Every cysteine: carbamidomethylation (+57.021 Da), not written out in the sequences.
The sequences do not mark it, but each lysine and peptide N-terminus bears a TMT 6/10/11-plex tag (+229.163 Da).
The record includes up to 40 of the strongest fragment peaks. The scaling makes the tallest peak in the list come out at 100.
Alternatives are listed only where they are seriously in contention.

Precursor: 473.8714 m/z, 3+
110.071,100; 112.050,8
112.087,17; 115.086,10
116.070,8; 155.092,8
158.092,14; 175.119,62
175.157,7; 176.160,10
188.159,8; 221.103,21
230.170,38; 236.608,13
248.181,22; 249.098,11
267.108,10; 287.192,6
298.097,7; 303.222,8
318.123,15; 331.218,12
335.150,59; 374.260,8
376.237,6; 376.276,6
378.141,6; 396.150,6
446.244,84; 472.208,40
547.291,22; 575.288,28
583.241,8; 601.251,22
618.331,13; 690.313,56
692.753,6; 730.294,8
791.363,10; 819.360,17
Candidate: TDQ[Deamidated]DEEHCR 0.99
Modifications: deamidation on Q3 | Calculated monoisotopic mass: 1418.5935 Da | Mass error: -0.8 ppm | Backbone bonds with an ion: 8 of 8 | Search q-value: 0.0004 | From protein: Proteasomal ubiquitin receptor ADRM1 (ADRM1, Q16186) | Residues: 114-122 | Organism: Homo sapiens | Measured neutral mass: 1418.592 Da
Marked peaks:
175.119 y1
335.150 y2
472.208 y3
236.608 y3++
601.251 y4
730.294 y5
331.218 b1
446.244 b2
575.288 b3
690.313 b4
819.360 b5
158.092 y1-NH3
318.123 y2-NH3
583.241 y4-H2O
303.222 a1
547.291 a3
791.363 a5
249.098 int EH-H2O
267.108 int EH
298.097 int HC
378.141 int EEH-H2O
396.150 int EEH
110.071 Imm-H
112.087 Imm-R-NH3
230.170 cleaved tag

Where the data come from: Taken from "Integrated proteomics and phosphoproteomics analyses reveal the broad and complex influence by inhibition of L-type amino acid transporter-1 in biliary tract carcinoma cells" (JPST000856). Organism(s): Homo sapiens. Conditions of this sample: strain: KKU-100; material: biliary tract cancer cells; extract: whole proteome. The digesting enzyme was trypsin. Instrument | Q Exactive.